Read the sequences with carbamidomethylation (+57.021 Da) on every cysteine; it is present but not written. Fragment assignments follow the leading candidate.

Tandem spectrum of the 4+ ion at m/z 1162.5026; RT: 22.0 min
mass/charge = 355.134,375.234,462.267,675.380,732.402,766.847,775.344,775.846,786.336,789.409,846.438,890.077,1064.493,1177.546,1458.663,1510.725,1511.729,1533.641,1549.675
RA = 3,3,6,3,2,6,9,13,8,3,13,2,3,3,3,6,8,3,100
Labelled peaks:
* 1549.675 = b15
* 1177.546 = y9-NH3
Ranking: {"DVDLTAPDGSLCSFATTDDFYDDPCFDSPDLRFFEDLDPR": 0.60, "DYIILGEPSCQSCGSEMNFNVDASDQSMTYESQGPDEKMVK": 0.15}
The evidence is split between these peptides.
Observed mass: 4645.981 Da

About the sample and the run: The sample analysed here came from Homo sapiens. Cryo-milled skin was extracted step-wise into a cellular fraction (NaCl/CHAPS), a soluble ECM fraction (chaotrope) and an insoluble ECM fraction (CNBr digest). Each fraction was digested by FASP with trypsin and analysed by nanoLC C18 120-min gradient on an LTQ Orbitrap Velos with top-20 CID. The sample was digested using trypsin. Instrument | LTQ Orbitrap Velos.